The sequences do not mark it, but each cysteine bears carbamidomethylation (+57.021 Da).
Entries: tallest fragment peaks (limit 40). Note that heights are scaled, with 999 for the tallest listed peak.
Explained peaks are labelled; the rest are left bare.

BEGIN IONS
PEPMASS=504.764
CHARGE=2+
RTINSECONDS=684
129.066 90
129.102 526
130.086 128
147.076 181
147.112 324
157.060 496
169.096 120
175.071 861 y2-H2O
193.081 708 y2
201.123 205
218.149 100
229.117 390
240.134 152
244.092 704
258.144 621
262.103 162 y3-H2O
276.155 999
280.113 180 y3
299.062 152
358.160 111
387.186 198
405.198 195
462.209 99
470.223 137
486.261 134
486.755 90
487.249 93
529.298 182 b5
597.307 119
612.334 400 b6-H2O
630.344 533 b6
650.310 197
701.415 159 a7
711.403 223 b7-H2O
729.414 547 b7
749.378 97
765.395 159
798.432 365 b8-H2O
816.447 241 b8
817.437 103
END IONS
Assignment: KLSEATVSSS (90%)
Share of listed intensity explained: 40%; Bond coverage: 4 of 9; Order not shown by the fragments: K1-A5

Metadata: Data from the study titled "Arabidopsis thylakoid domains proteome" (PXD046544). Taxon: Arabidopsis thaliana. Sample details: strain: Col-0; genotype: wild type; material: thylakoid stroma lamellae fraction. The proteins underwent trypsin digestion. Mass spectrometer: Q Exactive. Fragmentation method: HCD.